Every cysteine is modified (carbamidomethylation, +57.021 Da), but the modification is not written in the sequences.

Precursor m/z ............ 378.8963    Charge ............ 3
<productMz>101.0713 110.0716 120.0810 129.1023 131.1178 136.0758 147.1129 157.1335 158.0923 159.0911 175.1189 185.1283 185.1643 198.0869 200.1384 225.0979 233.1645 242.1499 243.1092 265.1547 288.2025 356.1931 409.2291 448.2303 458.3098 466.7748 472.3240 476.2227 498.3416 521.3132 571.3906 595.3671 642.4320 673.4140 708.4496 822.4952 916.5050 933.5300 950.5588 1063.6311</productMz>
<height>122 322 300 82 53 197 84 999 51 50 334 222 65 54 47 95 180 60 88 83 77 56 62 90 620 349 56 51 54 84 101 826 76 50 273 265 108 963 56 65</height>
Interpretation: ALQNLHGLLR (firm)
Formula: C50H87N17O13
Calculated mass: 1133.6669 Da
Mass error: +0.1 ppm
Cleavages seen: 8 of 9
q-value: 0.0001
Precursor neutral mass: 1133.667 Da
Fragment annotation: {"imm. Q": 101.0713, "imm. H": 110.0716, "a2": 157.1335, "y1-NH3": 158.0923, "y1": 175.1189, "b2": 185.1283, "int LQ": 242.1499, "int QN": 243.1092, "y2": 288.2025, "int LQN": 356.1931, "y4": 458.3098, "y5": 595.3671, "y6": 708.4496, "y7": 822.4952, "y8-NH3": 933.5300, "y8": 950.5588, "y9": 1063.6311}

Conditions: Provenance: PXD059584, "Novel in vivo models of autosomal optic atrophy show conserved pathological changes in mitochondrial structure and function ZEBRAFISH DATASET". The sample under study is from Danio rerio. Sample details: material: larval heads. Protein cleavage by trypsin. The mass spectrometer was Q Exactive. Peaks come from MaxQuant's processed lists, in which most multiply charged fragments are given as 1+.